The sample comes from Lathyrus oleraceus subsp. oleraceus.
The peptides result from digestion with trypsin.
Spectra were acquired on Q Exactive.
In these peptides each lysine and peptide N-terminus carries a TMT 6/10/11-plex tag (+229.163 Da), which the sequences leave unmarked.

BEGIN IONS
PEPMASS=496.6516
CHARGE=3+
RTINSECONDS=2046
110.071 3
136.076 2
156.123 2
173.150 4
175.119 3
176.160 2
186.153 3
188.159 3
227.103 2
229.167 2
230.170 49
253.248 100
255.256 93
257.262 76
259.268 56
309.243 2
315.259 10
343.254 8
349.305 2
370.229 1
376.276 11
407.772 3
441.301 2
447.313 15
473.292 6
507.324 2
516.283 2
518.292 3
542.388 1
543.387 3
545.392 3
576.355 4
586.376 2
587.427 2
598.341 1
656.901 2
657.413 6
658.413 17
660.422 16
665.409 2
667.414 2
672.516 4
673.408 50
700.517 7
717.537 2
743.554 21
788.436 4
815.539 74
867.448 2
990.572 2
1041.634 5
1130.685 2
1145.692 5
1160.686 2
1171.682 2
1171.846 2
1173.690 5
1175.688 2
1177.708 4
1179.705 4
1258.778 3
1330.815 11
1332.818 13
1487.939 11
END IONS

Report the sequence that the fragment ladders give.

The precursor's neutral mass is 1486.933 Da, given m/z 496.6516 and charge 3+.

y series, reading in from the C-terminus, initial value water plus a proton (19.018):
y1 376.276: +357.258 = K(+229.16)
y2 447.313: +71.037 = A
y3 576.355: +129.042 = E
y4 673.408: +97.053 = P
y5 788.436: +115.028 = D
y6 1145.692: +357.256 = K(+229.16)
The whole peptide (MH+) lies 342.25 above the last y ion, matching L/I with the terminal +229.16

b ladder, read from the N-terminal end, beginning with a proton (1.007):
b1 343.254: +342.247 = L/I with the terminal +229.16
b2 700.517: +357.263 = K(+229.16)
b3 815.539: +115.022 = D
b5 1041.634: +226.095 = a gap that fits E + P (order open)
Subtracting water and the last b ion from MH+: 428.30 = a gap that fits A + K(+229.16) (order open)

The spectrum is assigned to IKDPEAK, calculated mass 1486.933 Da. Caveat: nothing in these steps tells L from I.

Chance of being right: 0.99
Peaks accounted for: y1 at 376.276, y2 at 447.313, y3 at 576.355, y4 at 673.408, y5 at 788.436, y6 at 1145.692, b1 at 343.254, b2 at 700.517, b3 at 815.539, b5 at 1041.634, a1 at 315.259, a2 at 672.516, p at 1487.939, intact tag at 230.170